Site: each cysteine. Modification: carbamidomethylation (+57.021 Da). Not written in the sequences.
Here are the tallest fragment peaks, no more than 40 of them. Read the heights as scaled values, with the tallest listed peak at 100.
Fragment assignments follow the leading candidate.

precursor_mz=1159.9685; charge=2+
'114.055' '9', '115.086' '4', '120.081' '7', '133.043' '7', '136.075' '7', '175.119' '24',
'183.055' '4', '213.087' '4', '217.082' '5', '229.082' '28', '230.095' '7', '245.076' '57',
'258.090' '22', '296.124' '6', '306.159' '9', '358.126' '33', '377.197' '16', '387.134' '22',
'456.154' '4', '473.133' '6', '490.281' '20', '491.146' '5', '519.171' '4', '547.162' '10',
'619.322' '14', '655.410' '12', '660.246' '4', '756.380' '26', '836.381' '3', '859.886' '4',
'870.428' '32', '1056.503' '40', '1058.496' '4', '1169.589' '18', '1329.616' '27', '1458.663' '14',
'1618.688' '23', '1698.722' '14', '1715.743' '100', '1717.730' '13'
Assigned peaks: 175.119 y1, 306.159 y2, 377.197 y3, 490.281 y4, 619.322 y5, 756.380 y6, 870.428 y7, 1056.503 y8, 1169.589 y9, 1329.616 y10, 1458.663 y11, 1618.688 y12, 1715.743 y13, 114.055 b1, 229.082 b2, 358.126 b3, 1698.722 y13-NH3, 213.087 internal DP, 217.082 internal DE-CO, 230.095 internal PC-CO, 245.076 internal DE, 258.090 internal PC, 387.134 internal PCE, 491.146 internal DEMD, 547.162 internal PCEC, 660.246 internal PCECL, 133.043 immonium C(cam)
Putative peptide: [Acetyl]-ADEMDPCECLWNHELAMR (firm)
Molecular formula: C95H143N27O33S4
Monoisotopic mass: 2317.9224 Da

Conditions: The study covers Spodoptera frugiperda and Trichoplusia ni. Conditions of this sample: strain: Sf21; material: cells; extract: tryptic peptides, high pH reversed-phase prefractionated; method: MaxQuant Andromeda peak list, HCD FTMS. The proteins were cleaved with trypsin. Where isotope peaks gave a fragment's charge, it was converted to its singly charged m/z.